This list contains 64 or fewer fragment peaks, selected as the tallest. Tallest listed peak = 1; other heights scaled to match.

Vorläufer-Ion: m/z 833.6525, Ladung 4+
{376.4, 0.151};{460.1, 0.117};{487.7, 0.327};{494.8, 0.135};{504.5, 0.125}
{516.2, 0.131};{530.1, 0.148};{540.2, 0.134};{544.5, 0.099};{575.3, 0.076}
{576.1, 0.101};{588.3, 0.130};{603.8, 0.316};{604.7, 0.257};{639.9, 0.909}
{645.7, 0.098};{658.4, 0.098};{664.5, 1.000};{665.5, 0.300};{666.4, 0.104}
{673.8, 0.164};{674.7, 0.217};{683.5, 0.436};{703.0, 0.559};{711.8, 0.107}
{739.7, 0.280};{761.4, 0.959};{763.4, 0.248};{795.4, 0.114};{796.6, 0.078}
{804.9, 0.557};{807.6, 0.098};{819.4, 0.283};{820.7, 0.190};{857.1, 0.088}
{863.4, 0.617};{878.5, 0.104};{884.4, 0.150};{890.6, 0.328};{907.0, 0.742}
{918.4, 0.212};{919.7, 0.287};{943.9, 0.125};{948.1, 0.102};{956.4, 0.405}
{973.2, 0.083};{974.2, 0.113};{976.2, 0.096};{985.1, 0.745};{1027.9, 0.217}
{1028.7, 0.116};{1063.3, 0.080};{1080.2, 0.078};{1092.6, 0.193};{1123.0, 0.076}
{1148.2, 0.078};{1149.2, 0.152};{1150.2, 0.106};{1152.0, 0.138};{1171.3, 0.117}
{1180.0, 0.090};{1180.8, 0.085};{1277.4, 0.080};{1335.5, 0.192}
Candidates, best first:
- (tmt)-ITDVM(ox)IC(cam)AGASGVSSC(cam)MGDSGGPLVC(cam)QK(tmt) | 98%
PTMs: a TMT 6/10/11-plex tag on the N-terminus, oxidation on M5, carbamidomethylation on C7, carbamidomethylation on C16, carbamidomethylation on C26 and a TMT 6/10/11-plex tag on K28 | Elemental formula: C130[13C]8H233N35[15N]2O47S5 | Theoretical neutral mass: 3330.5792 Da | Error: +0.5 ppm | Explained intensity: 26% | Cleavages seen: 13 of 27 | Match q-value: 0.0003 | Neutral mass: 3330.581 Da | Order taken from the database: I1-V4, M5-I6, C7-A8, S11-G12, V13-S15, C16-S20, P23-L24
Labelled peaks: 664.5 y3; 956.4 y16++; 603.8 b9++; 665.5 y3 13C; 819.4 y13++; 763.4 y4; 1027.9 y18++; 918.4 b6; 376.4 y1; 504.5 y2; 795.4 b14-H2O++; 544.5 y8++; 658.4 b4; 1180.0 b22++; 1063.3 y19++; 1123.0 b20++; 575.3 b8++

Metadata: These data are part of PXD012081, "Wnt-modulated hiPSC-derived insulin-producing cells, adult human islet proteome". Species: Homo sapiens. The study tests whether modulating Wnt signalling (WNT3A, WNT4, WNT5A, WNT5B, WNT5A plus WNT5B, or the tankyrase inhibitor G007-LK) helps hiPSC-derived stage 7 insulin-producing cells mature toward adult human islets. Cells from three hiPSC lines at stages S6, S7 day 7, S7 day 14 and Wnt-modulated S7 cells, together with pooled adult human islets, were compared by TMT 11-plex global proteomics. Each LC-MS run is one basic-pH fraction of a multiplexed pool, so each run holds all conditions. Experimental condition: run type: fraction series; material: hiPSC-derived pancreatic endocrine cells and adult pancreatic islets (mixed in TMT pool); extract: basic pH reversed-phase peptide fraction. Proteins were proteolysed with trypsin. Fragmentation was carried out by CID, with Orbitrap Fusion as the instrument. Expect fragment mass errors of up to 0.5 m/z.